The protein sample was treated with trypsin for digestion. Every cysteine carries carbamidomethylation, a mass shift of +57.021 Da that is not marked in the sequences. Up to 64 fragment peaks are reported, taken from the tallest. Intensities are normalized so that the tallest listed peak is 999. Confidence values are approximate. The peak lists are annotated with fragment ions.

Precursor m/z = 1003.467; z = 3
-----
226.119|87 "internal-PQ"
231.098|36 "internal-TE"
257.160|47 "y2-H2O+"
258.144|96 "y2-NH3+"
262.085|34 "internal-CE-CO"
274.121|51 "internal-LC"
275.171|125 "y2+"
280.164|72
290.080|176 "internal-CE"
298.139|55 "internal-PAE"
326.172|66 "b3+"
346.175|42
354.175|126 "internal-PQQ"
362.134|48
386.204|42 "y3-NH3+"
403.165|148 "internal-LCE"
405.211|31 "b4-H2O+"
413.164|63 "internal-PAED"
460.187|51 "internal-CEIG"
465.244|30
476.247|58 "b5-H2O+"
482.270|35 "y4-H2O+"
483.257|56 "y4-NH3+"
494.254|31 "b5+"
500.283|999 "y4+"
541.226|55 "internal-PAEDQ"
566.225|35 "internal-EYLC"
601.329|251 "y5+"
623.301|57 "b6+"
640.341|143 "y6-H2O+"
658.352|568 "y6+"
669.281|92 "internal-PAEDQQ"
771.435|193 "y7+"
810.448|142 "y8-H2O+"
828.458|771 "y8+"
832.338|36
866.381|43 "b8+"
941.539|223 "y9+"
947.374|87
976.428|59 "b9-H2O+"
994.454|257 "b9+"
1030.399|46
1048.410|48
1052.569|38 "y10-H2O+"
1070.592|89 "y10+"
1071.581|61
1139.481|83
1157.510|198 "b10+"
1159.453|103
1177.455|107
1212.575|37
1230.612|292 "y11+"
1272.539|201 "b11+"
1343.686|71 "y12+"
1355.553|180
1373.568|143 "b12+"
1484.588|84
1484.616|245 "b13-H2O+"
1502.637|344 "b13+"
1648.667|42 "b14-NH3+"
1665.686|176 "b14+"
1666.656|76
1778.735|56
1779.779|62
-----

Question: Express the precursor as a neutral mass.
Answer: A neutral mass of 3007.379 Da follows from (m/z − 1.00728) × 3.

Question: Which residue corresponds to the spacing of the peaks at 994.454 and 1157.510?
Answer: That is a gap of 163.056, so it matches tyrosine (Y) (residue mass 163.063).

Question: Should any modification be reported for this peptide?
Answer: No, there is none to report.

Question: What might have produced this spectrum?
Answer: EPVPAEDQQYDTEYLCEIGIGTPQQK (very high)